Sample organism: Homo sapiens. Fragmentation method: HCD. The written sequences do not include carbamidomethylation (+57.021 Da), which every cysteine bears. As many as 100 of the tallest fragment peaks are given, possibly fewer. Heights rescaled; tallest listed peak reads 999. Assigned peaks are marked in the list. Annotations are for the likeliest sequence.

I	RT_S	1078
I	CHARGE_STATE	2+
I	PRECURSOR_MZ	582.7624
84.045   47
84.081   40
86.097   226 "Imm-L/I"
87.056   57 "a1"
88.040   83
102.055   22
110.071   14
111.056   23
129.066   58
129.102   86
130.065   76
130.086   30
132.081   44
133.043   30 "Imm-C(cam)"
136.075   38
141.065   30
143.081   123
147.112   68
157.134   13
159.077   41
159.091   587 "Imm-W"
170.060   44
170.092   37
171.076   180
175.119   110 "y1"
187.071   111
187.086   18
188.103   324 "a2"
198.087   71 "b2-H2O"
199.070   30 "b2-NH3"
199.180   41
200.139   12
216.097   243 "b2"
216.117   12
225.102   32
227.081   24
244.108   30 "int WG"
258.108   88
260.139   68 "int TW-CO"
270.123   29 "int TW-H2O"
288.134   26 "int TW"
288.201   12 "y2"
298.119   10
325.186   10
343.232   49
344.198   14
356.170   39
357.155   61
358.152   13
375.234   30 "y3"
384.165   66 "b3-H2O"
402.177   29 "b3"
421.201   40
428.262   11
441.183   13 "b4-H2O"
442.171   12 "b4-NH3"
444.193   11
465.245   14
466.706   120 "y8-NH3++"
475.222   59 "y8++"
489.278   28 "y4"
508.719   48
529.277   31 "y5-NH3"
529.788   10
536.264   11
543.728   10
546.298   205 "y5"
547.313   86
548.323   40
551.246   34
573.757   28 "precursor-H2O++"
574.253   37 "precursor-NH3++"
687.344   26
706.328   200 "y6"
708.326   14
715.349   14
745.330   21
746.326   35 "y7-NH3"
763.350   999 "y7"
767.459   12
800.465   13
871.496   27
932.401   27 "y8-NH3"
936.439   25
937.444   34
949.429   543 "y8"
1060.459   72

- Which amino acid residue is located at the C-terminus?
  The residue is arginine (R).

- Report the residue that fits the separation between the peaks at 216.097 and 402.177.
  Observed difference: 186.080. Matching residue: tryptophan (W). Residue mass: 186.079.

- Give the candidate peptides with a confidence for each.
  1. NTWGCGNSLR, probability 99%

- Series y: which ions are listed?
  y1, y2, y3, y4, y5, y6, y7 and y8.

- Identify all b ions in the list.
  b2 and b3.